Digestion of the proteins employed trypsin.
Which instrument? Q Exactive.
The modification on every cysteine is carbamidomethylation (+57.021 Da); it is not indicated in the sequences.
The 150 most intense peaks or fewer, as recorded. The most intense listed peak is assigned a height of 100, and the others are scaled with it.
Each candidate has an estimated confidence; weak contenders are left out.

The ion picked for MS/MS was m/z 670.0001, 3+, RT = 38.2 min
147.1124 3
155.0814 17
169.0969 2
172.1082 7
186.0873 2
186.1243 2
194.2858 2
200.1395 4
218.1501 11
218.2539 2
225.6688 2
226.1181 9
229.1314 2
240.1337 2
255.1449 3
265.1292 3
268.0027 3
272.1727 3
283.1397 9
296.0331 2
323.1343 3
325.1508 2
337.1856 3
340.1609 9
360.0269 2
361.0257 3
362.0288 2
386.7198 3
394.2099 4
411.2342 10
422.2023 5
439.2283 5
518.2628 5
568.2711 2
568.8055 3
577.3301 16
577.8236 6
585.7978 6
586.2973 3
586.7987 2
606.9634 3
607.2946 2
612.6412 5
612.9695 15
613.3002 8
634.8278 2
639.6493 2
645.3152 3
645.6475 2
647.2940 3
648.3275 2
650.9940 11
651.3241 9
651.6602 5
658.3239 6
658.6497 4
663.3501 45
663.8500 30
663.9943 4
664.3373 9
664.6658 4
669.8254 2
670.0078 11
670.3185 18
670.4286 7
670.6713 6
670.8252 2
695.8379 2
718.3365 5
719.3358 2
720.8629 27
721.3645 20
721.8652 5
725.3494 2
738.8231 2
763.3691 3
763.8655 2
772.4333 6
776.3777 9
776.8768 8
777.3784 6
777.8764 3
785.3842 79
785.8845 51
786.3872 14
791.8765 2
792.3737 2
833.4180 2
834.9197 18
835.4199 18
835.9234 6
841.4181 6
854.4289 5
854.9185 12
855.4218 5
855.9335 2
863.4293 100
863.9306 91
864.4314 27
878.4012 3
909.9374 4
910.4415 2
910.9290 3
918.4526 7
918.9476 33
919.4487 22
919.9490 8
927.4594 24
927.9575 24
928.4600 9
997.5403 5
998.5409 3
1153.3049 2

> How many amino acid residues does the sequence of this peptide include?
The peptide is 19 residues long.

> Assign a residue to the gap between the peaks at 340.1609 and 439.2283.
The difference is 99.0674, which corresponds to valine (V), residue mass 99.0684.

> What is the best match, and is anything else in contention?
GPQGVEDGDRPQPSSKTPR, 99%

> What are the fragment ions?
- 155.0814: b2
- 186.0873: internal QG
- 226.1181: internal PQ
- 255.1449: a3
- 265.1292: b3-H2O
- 272.1727: y2
- 283.1397: b3
- 323.1343: b4-NH3
- 340.1609: b4
- 386.7198: y7(2+)
- 411.2342: a5
- 422.2023: b5-NH3
- 439.2283: b5
- 568.2711: b6
- 568.8055: y10-NH3(2+)
- 577.3301: y10(2+)
- 650.9940: y18(3+)
- 651.3241: y18(3+) iso1
- 651.6602: y18(3+) iso2
- 663.3501: y12(2+)
- 663.8500: y12(2+) iso1
- 663.9943: prec-H2O(3+)
- 720.8629: y13(2+)
- 721.3645: y13(2+) iso1
- 721.8652: y13(2+) iso2
- 772.4333: y7
- 776.3777: y14-H2O(2+)
- 776.8768: y14-H2O(2+) iso1
- 777.3784: y14-H2O(2+) iso2
- 777.8764: y14-H2O(2+) iso3
- 785.3842: y14(2+)
- 785.8845: y14(2+) iso1
- 786.3872: y14(2+) iso2
- 834.9197: y15(2+)
- 835.4199: y15(2+) iso1
- 835.9234: y15(2+) iso2
- 854.4289: y16-H2O(2+)
- 854.9185: y16-NH3(2+)
- 855.4218: y16-NH3(2+) iso1
- 863.4293: y16(2+)
- 863.9306: y16(2+) iso1
- 864.4314: y16(2+) iso2
- 918.4526: y17-H2O(2+)
- 918.9476: y17-NH3(2+)
- 919.4487: y17-NH3(2+) iso1
- 919.9490: y17-NH3(2+) iso2
- 927.4594: y17(2+)
- 927.9575: y17(2+) iso1
- 928.4600: y17(2+) iso2
- 997.5403: y9
- 998.5409: y9 iso1